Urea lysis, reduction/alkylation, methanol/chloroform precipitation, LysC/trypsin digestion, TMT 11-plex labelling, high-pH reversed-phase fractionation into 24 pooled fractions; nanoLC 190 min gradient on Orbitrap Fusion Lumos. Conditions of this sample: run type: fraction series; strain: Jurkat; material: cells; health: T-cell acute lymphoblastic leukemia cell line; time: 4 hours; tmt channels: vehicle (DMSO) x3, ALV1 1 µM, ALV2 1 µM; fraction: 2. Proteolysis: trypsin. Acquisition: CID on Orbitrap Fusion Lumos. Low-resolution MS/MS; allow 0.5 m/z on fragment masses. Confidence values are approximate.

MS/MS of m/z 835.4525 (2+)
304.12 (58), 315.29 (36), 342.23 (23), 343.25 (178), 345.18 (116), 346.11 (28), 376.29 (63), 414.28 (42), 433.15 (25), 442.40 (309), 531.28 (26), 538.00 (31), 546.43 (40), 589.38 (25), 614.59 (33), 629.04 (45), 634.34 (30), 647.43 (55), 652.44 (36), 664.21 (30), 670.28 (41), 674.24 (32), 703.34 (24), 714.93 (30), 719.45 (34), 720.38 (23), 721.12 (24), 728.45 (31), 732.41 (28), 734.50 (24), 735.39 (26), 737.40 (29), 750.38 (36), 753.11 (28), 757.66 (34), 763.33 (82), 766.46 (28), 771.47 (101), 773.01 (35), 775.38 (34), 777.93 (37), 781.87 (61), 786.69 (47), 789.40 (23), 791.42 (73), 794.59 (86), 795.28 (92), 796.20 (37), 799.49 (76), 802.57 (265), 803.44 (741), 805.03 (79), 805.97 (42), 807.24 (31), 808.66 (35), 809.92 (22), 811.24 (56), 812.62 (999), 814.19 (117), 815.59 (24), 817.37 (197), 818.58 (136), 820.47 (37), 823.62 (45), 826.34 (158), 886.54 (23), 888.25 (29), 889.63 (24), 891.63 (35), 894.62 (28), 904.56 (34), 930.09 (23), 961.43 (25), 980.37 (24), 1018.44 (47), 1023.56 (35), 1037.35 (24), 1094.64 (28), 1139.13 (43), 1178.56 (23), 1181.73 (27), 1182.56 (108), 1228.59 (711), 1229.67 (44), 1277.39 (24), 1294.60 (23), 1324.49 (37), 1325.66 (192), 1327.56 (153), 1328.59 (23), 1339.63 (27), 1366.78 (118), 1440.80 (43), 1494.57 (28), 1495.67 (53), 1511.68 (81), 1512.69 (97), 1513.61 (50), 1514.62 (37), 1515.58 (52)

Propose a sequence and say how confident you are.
{"(+229.16)-LVPLNQES(+27.99)VEER": "90%"}

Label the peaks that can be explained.
  304.12 y2
  315.29 a1
  343.25 b1
  414.28 a2
  433.15 y3
  442.40 b2
  647.43 y5
  652.44 b4
  766.46 b5
  826.34 prec-H2O++
  894.62 b6
  1018.44 y8
  1023.56 b7
  1228.59 y10
  1229.67 y10 13C
  1327.56 y11
  1328.59 y11 13C
  1366.78 b10

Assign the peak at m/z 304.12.
m/z: 304.12 | Ion: y2 | Description: the last 2 residues (ER), charge 1+

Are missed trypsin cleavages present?
It has none.

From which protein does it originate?
Nuclear pore complex protein Nup93 (NUP93, Q8N1F7), residues 719 to 730.